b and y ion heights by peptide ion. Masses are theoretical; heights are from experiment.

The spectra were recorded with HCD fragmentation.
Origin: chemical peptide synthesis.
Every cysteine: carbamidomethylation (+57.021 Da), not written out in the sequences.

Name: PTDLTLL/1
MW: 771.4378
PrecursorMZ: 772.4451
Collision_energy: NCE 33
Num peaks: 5
199.108 14 b2+
314.135 100 b3+
427.219 44 b4+
528.266 34 b5+
641.350 12 b6+

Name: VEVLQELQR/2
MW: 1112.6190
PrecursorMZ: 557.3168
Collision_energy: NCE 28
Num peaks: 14
175.119 6 y1+
229.118 100 b2+
303.178 7 y2+
328.187 34 b3+
337.185 3 y5++
393.727 4 y6++
416.262 11 y3+
441.271 5 b4+
443.261 7 y7++
545.304 32 y4+
673.363 76 y5+
786.447 81 y6+
885.515 94 y7+
1014.558 21 y8+

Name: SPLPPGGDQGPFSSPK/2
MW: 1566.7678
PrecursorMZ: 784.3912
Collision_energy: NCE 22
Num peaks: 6
298.176 5 b3+
395.229 3 b4+
635.807 100 y13++
692.349 13 y14++
1173.553 8 y12+
1270.606 10 y13+

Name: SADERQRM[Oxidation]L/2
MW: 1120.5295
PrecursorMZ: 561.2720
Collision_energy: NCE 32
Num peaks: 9
159.076 17 b2+
274.103 6 b3+
360.203 11 y5++
422.207 28 b7++
424.724 100 y6++
482.237 6 y7++
495.725 17 b8++
559.247 6 b5+
563.297 6 y4+

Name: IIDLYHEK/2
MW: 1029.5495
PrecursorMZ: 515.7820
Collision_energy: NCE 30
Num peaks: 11
147.113 1 y1+
227.175 16 b2+
276.155 3 y2+
342.202 10 b3+
402.698 2 y6++
413.214 18 y3+
459.240 6 y7++
576.278 13 y4+
689.362 15 y5+
804.389 100 y6+
917.473 28 y7+

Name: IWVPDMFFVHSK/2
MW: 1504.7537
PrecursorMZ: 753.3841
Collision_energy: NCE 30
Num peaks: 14
147.113 2 y1+
234.145 4 y2+
300.171 100 b2+
371.204 19 y3+
399.239 5 b3+
470.272 8 y4+
554.268 19 y9++
603.802 5 y10++
617.341 6 y5+
764.409 7 y6+
895.449 9 y7+
1010.476 7 y8+
1107.529 93 y9+
1206.598 16 y10+

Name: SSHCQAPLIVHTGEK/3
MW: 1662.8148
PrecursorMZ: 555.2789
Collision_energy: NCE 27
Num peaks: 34
147.113 10 y1+
175.071 1 b2+
286.145 18 y5++
300.613 4 b5++
312.130 12 b3+
333.177 7 y3+
335.680 25 y6++
336.132 20 b6++
384.658 70 b7++
392.222 18 y7++
434.225 25 y4+
441.200 28 b8++
448.764 1 y8++
472.161 8 b4+
497.742 13 b9++
532.809 8 y10++
547.277 4 b10++
571.283 64 y5+
596.838 1 y11++
600.219 17 b5+
615.806 10 b11++
666.330 4 b12++
670.352 100 y6+
671.257 70 b6+
676.853 22 y12++
745.383 13 y13++
759.362 22 b14++
783.436 77 y7+
881.393 65 b8+
896.520 25 y8+
993.573 39 y9+
994.477 21 b9+
1064.610 4 y10+
1093.546 8 b10+

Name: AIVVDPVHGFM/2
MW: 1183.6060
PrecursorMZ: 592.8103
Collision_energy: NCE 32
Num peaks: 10
150.058 5 y1+
185.128 100 b2+
284.197 47 b3+
491.207 71 y4+
590.276 4 y5+
687.328 86 y6+
802.355 73 y7+
901.424 60 y8+
1000.492 55 y9+
1035.562 3 b10+

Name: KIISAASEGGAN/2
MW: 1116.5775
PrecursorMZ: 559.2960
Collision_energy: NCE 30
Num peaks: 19
133.061 100 y1+
204.098 13 y2+
261.119 5 y3+
318.141 9 y4+
355.270 16 b3+
429.240 5 b9++
442.302 3 b4+
447.183 6 y5+
457.751 7 b10++
513.340 11 b5+
534.215 7 y6+
584.377 19 b6+
605.253 5 y7+
671.409 7 b7+
763.322 6 y9+
800.451 11 b8+
857.473 9 b9+
914.494 34 b10+
985.531 49 b11+